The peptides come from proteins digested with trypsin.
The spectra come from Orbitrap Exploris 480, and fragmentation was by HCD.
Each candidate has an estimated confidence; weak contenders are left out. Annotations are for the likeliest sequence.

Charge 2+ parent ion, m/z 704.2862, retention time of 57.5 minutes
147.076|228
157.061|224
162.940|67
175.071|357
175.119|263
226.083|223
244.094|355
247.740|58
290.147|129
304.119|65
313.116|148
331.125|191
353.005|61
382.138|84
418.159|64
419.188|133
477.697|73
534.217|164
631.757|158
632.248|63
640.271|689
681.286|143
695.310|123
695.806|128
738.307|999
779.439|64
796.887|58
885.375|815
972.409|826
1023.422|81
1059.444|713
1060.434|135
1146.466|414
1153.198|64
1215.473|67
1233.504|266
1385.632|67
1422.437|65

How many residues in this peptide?
A total of 13 residues.

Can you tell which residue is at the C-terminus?
R, that is, arginine.

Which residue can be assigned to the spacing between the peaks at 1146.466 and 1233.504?
The step is 87.038; serine (S) has residue mass 87.032 and matches it.

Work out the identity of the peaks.
a2 = 147.076 | b2-H2O = 157.061 | b2 = 175.071 | y1 = 175.119 | b3-H2O = 244.094 | y2 = 290.147 | b4-H2O = 331.125 | b5-H2O = 418.159 | y3 = 419.188 | y8-H2O++ = 477.697 | y4 = 534.217 | y5 = 681.286 | y6 = 738.307 | y7 = 885.375 | y8 = 972.409 | y9 = 1059.444 | y10 = 1146.466 | y11 = 1233.504

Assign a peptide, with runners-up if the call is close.
SSSSSSFGFDEDR
Probability correct: 0.99

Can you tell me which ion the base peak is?
Peak m/z 738.307 -> y6: the last 6 residues (GFDEDR), charge 1+.

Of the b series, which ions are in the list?
b2.

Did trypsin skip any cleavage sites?
Count: 0.

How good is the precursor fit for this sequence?
We calculate m/z 704.2866, so the error is -0.5 ppm.